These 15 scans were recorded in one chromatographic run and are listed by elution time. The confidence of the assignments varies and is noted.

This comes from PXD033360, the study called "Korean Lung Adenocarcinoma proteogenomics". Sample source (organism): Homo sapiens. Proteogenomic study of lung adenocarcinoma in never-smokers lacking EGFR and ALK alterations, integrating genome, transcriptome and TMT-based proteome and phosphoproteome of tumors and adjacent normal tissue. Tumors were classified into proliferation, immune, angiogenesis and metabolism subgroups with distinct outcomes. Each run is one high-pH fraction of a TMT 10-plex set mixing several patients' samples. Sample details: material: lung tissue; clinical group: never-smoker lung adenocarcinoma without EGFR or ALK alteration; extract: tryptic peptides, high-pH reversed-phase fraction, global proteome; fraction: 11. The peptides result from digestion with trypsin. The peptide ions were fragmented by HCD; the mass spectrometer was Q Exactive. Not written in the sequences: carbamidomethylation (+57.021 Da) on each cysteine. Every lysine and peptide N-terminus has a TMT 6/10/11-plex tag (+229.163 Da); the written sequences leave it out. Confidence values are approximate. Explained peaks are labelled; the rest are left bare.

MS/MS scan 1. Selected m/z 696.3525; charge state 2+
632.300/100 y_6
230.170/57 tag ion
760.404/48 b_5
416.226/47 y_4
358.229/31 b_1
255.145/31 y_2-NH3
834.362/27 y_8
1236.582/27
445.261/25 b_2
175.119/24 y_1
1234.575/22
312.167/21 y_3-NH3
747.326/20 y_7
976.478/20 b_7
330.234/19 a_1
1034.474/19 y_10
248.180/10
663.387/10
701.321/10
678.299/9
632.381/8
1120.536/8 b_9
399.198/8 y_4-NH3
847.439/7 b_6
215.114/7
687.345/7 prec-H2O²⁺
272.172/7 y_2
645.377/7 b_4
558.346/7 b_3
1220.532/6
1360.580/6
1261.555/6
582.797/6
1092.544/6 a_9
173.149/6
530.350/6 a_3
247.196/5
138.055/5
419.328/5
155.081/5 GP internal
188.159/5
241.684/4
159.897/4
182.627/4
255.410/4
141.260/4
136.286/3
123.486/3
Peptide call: QSISN[Deamidated]SESGPR (confidence 0.99)

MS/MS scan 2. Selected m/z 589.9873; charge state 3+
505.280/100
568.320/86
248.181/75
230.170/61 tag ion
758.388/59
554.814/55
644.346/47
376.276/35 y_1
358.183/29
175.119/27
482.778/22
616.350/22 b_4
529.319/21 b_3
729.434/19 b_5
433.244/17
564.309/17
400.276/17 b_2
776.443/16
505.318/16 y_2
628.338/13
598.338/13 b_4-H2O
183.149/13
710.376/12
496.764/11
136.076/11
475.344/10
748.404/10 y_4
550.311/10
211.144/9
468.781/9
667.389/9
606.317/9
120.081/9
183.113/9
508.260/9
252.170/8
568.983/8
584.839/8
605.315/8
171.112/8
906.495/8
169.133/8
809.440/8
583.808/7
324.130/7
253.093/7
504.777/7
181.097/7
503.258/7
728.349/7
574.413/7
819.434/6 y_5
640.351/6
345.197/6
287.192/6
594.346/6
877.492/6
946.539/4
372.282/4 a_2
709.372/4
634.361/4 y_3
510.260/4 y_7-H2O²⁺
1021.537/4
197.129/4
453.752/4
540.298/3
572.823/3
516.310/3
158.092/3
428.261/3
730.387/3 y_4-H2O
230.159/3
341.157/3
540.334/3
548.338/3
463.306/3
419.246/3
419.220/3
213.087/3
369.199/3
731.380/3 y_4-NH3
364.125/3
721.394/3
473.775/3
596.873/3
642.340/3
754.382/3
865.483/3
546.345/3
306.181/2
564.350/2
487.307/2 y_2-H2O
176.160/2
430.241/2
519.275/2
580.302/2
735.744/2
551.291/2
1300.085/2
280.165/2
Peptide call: AVESLM[Oxidation]AANEEK via the M+2 peak (confidence 0.99)

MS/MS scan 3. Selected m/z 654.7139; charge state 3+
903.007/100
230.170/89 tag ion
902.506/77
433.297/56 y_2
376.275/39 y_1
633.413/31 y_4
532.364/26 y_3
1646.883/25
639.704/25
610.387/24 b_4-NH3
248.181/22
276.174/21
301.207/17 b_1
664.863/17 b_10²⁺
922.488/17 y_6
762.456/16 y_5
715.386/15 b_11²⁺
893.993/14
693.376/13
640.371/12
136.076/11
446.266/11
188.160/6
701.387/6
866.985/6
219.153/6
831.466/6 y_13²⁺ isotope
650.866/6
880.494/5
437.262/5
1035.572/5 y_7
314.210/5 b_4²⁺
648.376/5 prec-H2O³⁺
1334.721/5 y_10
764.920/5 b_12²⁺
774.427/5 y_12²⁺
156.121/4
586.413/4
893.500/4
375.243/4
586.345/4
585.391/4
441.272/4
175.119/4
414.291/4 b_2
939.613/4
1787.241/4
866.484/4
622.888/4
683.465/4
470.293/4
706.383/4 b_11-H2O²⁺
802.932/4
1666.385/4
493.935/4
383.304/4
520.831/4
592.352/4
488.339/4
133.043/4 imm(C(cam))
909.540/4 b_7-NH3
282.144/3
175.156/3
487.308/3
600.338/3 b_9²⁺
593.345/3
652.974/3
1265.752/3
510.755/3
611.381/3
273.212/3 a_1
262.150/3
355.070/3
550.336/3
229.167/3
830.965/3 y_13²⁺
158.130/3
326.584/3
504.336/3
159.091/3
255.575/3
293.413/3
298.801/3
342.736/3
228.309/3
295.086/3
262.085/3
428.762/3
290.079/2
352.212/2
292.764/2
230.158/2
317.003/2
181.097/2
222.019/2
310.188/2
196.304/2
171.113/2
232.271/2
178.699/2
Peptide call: ALGRPTTLCETVGK via the M+1 peak (confidence 0.99)

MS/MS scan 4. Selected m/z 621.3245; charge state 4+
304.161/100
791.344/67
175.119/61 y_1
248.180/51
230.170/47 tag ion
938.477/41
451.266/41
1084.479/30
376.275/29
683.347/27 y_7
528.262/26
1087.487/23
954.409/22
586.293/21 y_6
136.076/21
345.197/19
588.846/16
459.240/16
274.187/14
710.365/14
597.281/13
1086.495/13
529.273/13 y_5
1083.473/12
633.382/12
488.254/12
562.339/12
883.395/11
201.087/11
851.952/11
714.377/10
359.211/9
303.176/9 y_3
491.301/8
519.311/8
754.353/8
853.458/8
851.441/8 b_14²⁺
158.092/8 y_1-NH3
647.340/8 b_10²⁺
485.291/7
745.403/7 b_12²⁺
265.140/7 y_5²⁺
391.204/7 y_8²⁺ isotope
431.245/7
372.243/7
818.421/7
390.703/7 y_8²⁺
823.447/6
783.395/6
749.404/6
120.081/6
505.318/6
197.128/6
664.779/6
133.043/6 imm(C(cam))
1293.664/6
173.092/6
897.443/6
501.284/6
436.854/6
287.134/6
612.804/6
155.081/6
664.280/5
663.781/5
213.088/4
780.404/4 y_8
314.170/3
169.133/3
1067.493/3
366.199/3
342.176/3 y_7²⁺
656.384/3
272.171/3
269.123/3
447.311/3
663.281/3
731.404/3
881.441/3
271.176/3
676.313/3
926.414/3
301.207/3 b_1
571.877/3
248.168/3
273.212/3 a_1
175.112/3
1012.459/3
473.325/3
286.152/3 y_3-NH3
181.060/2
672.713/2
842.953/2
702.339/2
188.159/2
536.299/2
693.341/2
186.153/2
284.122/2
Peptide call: AELVCLSGPHPVPDPPGPEGAR via the M+1 peak (confidence 0.85)

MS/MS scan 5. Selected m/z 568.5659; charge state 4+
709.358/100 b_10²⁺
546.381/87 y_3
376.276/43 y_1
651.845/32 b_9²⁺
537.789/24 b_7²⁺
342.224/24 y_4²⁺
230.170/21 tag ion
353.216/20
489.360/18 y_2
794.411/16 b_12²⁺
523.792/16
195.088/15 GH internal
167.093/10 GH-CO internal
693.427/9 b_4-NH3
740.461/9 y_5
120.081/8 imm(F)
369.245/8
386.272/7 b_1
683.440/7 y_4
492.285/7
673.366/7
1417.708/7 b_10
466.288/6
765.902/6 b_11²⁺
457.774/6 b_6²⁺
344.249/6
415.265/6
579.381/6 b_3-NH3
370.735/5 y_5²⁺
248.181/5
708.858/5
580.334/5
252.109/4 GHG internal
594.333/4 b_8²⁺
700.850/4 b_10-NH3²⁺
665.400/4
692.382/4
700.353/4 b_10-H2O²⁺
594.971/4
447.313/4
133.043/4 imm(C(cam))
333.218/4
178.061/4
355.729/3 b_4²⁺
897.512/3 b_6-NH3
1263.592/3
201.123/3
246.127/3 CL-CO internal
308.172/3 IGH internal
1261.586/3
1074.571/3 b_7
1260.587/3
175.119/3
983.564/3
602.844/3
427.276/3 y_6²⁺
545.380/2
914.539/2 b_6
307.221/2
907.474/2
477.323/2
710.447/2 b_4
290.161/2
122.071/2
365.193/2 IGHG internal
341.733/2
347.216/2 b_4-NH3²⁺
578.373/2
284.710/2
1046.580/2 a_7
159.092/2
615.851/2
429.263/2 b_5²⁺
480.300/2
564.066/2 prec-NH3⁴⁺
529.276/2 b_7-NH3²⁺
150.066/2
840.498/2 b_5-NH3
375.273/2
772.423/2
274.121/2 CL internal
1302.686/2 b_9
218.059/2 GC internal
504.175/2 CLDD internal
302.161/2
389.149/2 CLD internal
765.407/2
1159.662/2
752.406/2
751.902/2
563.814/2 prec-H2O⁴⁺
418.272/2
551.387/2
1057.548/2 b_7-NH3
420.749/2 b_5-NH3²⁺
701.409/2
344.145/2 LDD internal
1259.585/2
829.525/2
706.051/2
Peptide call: RPLNFGCLDDIGHGIK via the M+1 peak (confidence 0.99)

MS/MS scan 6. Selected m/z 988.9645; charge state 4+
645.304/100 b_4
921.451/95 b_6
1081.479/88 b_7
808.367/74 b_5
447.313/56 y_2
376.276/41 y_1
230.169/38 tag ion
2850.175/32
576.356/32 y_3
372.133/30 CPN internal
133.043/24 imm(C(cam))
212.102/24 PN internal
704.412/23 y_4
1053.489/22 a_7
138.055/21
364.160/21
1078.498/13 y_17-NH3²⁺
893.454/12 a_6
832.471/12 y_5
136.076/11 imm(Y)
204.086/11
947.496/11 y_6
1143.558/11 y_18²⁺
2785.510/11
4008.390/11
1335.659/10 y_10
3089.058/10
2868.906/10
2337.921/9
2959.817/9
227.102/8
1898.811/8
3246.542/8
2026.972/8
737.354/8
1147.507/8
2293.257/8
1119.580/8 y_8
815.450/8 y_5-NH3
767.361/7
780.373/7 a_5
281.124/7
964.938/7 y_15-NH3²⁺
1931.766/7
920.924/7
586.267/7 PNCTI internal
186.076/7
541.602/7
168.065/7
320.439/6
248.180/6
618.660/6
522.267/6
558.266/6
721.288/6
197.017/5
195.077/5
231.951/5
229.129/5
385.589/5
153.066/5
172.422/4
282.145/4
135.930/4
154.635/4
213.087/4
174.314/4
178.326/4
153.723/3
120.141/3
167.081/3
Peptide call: NGEDYICPNCTILQVQDETHSETADQQEAK via the M+1 peak (confidence 0.85)

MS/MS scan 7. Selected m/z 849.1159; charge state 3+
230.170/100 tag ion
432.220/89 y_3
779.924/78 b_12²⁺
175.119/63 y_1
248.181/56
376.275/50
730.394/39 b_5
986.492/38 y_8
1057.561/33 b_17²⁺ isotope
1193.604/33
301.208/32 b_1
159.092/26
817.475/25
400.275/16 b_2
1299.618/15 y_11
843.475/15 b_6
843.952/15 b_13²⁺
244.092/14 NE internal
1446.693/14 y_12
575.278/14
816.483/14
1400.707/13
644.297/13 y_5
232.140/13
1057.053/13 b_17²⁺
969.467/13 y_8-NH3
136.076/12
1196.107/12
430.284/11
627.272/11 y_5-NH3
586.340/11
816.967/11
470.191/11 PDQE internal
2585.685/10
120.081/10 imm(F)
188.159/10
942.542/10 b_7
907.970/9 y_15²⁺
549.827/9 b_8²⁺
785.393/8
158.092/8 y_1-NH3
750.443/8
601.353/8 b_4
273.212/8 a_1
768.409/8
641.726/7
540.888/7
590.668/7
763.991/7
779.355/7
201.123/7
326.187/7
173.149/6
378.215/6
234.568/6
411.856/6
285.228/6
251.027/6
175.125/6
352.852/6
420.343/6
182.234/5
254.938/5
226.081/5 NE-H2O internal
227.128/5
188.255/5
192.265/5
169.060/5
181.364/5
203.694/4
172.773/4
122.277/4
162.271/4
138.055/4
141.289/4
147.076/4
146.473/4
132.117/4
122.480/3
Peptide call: AVSNEIVRFPTDQLTPDQER via the M+1 peak (confidence 0.99)

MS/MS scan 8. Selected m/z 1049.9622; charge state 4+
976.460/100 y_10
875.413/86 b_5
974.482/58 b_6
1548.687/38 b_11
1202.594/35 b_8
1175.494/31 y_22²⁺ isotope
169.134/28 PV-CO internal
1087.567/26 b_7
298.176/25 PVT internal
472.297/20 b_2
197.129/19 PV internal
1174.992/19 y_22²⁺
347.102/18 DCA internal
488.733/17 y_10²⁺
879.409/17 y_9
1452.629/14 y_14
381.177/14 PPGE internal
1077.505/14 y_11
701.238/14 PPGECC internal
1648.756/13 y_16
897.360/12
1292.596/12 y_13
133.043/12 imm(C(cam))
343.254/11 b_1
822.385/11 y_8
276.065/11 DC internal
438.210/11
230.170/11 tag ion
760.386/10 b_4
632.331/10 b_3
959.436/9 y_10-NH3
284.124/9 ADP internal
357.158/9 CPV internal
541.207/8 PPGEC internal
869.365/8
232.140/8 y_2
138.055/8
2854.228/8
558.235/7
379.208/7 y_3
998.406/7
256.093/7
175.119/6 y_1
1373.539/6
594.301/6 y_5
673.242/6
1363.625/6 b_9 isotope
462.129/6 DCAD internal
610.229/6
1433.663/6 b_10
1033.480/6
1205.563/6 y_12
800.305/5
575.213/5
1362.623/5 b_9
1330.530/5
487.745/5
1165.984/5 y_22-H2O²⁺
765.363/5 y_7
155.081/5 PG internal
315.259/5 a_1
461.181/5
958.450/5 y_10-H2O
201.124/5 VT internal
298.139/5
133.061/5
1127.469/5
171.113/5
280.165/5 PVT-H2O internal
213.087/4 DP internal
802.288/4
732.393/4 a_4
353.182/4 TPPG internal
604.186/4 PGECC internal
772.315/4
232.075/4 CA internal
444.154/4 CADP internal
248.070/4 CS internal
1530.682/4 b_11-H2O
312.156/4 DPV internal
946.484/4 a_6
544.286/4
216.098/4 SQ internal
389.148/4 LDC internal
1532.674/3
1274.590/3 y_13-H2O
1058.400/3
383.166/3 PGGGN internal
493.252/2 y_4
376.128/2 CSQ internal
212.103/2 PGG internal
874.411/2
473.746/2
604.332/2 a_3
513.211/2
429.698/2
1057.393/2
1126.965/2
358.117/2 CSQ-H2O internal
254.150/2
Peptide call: IECQDVLDCADPVTPPGECCPVCSQTPGGGNTNFGR via the M+3 peak (confidence 0.99)

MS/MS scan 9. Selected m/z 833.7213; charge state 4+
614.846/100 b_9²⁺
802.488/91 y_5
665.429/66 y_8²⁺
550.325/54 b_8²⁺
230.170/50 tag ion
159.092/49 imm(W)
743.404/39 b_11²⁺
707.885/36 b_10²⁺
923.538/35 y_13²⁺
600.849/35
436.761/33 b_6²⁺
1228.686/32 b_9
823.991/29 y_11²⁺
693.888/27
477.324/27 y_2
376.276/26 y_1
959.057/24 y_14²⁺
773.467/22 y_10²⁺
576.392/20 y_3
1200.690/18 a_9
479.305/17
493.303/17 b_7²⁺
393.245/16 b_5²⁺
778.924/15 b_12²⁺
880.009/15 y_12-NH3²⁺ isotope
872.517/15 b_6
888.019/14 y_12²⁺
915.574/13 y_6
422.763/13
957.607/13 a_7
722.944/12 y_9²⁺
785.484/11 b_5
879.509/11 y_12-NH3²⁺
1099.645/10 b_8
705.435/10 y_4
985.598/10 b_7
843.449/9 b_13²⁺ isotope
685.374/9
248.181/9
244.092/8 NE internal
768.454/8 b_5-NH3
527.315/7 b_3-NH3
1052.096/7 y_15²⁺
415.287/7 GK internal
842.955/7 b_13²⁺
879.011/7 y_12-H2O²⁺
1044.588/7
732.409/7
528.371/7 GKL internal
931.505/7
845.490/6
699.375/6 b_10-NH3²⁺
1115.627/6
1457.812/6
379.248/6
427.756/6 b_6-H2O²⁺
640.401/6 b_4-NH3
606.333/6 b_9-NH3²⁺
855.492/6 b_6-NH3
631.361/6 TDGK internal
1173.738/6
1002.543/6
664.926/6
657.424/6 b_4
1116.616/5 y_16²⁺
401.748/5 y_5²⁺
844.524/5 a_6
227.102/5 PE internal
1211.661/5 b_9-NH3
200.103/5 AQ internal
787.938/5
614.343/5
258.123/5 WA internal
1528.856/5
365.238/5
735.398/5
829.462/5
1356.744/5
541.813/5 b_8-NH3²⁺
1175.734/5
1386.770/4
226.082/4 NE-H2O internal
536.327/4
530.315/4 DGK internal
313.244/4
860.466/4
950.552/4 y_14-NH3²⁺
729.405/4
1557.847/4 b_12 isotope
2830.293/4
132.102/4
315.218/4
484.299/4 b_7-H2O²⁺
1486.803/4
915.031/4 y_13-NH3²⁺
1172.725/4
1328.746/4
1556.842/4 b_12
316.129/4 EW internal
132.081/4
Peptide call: RSALQSINEWAAQTTDGKLPEVTK via the M+1 peak (confidence 0.99)

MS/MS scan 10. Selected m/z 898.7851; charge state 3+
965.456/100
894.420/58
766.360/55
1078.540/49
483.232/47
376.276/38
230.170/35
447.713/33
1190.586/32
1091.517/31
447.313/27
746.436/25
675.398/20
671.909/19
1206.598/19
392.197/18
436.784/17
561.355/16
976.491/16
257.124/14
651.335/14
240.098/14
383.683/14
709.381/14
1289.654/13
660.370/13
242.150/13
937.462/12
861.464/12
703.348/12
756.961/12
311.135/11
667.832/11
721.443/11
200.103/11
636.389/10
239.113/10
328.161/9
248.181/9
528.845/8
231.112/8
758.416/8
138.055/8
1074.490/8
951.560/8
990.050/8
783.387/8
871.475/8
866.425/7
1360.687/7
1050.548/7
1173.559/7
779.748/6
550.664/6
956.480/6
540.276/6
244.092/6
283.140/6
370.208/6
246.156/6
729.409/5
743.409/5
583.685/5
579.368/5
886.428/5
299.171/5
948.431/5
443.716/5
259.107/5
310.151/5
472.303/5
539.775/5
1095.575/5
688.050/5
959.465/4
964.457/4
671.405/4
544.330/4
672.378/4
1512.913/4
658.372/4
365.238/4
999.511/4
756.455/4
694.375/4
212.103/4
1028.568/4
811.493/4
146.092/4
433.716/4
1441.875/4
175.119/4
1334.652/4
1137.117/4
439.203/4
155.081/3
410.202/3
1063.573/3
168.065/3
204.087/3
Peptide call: not identified

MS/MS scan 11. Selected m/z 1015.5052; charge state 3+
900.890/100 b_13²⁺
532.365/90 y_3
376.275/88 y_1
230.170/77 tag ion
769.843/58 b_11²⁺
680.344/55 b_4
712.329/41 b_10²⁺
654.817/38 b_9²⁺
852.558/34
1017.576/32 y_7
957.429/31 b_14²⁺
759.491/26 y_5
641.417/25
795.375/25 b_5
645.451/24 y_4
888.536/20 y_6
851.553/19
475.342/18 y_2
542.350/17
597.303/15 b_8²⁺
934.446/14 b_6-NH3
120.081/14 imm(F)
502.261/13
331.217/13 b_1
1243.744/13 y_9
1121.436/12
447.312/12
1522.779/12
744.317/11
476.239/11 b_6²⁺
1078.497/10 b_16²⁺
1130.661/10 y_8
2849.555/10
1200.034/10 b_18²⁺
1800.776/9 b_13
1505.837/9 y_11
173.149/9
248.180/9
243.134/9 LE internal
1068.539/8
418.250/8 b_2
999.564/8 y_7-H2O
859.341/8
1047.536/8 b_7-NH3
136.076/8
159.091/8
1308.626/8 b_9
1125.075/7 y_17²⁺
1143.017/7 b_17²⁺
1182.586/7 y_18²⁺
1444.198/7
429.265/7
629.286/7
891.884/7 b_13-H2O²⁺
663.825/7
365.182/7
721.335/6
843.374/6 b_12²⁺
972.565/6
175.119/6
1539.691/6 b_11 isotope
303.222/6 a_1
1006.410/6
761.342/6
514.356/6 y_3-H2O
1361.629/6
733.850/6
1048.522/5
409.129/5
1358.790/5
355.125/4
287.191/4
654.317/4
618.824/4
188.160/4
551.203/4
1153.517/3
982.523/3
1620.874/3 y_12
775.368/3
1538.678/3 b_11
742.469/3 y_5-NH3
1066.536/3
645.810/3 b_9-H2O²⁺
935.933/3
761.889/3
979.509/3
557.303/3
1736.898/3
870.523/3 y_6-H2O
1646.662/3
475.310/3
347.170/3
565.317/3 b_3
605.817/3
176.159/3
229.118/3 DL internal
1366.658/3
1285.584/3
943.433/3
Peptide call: TSFDDRLEDDDFDLIEENLGVK via the M+1 peak (confidence 0.90)

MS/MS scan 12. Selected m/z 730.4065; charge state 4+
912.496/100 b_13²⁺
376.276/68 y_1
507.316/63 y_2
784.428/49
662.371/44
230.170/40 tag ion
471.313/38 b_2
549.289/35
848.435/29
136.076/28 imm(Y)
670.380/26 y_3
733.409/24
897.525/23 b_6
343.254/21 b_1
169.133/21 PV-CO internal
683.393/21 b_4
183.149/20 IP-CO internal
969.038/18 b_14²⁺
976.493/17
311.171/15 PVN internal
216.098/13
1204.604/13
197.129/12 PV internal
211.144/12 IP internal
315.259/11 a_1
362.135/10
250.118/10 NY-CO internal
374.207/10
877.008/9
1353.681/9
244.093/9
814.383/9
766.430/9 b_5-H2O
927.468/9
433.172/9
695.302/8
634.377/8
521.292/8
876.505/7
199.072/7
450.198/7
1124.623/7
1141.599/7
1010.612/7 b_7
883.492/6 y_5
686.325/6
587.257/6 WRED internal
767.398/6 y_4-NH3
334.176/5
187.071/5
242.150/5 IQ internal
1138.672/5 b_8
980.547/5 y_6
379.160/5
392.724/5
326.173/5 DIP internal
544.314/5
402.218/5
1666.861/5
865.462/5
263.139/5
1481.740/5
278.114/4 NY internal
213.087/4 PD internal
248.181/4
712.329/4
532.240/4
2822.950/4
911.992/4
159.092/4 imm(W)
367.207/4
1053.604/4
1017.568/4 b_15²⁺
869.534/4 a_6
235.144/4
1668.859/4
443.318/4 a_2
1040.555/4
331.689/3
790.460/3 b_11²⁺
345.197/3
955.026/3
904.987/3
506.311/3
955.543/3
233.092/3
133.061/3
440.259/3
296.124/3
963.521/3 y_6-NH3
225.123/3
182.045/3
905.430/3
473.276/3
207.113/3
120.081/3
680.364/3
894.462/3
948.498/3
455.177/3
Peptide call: IQPDTIIQVWREDIPVNYMK via the M+2 peak (confidence 0.99)

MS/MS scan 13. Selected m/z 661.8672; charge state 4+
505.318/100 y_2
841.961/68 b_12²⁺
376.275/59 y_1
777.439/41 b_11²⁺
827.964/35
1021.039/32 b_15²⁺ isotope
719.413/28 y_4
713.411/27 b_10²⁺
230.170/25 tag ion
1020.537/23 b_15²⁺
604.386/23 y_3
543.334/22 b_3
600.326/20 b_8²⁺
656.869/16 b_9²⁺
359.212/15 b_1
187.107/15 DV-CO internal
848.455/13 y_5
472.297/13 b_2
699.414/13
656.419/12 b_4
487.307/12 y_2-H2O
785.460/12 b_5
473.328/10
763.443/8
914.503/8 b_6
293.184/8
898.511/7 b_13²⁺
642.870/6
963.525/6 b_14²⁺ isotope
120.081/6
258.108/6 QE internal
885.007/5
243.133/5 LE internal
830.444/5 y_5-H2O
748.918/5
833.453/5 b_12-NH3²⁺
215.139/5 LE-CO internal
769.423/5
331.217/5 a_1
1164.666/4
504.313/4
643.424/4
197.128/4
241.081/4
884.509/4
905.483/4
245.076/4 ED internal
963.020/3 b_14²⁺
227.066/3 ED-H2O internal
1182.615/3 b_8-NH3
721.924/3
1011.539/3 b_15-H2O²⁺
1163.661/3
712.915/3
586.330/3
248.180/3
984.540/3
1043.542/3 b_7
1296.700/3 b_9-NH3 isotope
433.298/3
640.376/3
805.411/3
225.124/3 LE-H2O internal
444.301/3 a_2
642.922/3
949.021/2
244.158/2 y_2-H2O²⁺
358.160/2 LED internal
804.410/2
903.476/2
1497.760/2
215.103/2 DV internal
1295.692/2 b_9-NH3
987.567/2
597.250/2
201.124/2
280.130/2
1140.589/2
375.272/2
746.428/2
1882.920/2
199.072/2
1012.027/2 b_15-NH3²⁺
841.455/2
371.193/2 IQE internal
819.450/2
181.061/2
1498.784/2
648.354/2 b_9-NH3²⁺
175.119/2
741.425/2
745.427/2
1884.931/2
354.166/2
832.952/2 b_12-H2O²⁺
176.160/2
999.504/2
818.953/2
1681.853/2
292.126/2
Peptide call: ELALEEERLIQELEDVEK via the M+1 peak (confidence 0.99)

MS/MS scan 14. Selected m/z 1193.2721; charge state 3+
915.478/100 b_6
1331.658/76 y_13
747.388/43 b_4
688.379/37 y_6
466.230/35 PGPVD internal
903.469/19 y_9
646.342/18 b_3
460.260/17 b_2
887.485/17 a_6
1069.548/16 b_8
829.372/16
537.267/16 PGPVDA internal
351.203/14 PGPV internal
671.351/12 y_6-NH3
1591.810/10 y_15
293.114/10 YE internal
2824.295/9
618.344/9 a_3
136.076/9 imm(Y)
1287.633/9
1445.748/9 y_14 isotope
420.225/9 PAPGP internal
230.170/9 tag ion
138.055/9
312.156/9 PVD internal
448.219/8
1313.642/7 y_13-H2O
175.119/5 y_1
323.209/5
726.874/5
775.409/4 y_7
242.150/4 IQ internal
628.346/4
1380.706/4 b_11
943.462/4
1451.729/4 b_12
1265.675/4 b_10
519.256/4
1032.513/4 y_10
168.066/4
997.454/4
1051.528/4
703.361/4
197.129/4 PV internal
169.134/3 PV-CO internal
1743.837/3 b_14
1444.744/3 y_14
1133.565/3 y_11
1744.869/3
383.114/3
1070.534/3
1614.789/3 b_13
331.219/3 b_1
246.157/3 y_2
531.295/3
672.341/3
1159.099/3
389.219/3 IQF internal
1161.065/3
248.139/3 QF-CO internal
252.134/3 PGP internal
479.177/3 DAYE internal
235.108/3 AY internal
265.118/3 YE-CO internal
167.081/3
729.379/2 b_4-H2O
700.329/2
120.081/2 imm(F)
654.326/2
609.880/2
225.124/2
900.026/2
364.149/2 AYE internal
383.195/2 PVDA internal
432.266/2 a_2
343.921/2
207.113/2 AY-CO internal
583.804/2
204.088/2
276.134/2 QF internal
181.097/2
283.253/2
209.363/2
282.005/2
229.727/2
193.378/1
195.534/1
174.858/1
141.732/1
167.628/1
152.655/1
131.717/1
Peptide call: TEWTPAPGPVDAYEIQFIPTTEGASPPFTAR via the M+2 peak (confidence 0.99)

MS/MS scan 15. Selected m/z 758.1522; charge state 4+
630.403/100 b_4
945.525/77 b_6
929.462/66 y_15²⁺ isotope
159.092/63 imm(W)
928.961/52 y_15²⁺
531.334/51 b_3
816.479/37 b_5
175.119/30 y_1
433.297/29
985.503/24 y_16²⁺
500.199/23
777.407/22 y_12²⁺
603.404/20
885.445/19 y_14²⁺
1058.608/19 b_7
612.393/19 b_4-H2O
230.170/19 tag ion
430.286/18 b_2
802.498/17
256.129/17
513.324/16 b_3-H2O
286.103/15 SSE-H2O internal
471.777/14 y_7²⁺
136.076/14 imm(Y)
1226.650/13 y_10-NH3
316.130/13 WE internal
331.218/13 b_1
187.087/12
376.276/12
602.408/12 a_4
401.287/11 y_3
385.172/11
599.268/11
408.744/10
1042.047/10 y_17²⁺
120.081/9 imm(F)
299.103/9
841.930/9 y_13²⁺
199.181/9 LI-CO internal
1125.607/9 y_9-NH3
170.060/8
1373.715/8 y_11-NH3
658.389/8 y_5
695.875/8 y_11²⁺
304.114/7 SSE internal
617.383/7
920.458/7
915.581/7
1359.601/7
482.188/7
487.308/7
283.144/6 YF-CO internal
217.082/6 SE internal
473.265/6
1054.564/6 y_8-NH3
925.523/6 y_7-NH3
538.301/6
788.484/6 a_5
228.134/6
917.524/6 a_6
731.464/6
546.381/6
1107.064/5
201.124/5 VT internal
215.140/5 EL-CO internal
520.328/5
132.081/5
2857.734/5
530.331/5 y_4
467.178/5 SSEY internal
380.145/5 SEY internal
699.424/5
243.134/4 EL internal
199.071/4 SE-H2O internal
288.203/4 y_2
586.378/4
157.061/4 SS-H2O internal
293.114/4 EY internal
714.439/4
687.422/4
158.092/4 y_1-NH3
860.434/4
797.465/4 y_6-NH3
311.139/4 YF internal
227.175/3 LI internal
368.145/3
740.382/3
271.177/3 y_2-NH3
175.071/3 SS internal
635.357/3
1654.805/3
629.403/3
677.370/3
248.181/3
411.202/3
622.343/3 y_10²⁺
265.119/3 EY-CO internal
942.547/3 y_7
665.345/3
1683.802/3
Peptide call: TVTVWELISSEYFTAEQRQELLR via the M+2 peak (confidence 0.90)